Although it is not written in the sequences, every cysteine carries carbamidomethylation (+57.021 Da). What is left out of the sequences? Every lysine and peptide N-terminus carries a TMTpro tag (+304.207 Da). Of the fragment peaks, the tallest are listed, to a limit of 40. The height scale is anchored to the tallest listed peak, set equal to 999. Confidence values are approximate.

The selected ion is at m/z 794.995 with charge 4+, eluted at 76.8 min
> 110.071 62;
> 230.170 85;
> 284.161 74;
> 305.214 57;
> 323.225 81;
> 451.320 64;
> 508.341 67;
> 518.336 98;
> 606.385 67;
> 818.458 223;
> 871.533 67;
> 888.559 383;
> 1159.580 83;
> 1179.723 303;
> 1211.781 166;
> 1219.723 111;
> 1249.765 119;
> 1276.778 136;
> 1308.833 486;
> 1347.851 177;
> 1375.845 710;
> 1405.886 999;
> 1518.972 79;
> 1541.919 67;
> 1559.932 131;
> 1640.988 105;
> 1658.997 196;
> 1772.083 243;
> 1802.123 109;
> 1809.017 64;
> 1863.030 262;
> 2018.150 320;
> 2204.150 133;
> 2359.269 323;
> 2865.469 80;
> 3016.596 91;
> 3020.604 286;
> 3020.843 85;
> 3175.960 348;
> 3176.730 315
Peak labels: 284.161 [internal VPS] | 305.214 [tag ion] | 518.336 [internal PPPLI] | 871.533 [y5-NH3] | 888.559 [y5] | 1179.723 [b5] | 1211.781 [y8] | 1276.778 [b6] | 1308.833 [y9] | 1347.851 [a7] | 1375.845 [b7] | 1405.886 [y10] | 1518.972 [y11] | 1541.919 [b9-H2O] | 1559.932 [b9] | 1640.988 [b10-H2O] | 1658.997 [b10] | 1772.083 [b11] | 1802.123 [y14]
Candidates:
#1 ALEKEPVPSVLPPPLIPPSKR (prob. 0.90)
Backbone bonds with an ion: 9 of 20
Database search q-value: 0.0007
Protein: Epidermal growth factor receptor substrate 15-like 1 (Eps15l1, A0A8I6A726)
Organism: Rattus norvegicus
Neutral mass: 3175.951 Da

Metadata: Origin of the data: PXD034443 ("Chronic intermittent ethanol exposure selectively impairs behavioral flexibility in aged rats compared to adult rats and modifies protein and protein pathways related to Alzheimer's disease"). The analysed material came from Rattus norvegicus. Conditions of this sample: material: hippocampus; time: young adult (8 weeks old at start); tmt mix: ethanol gavage and water gavage rats; fraction: 18. Digestion: trypsin. Analysis was carried out on Q Exactive HF.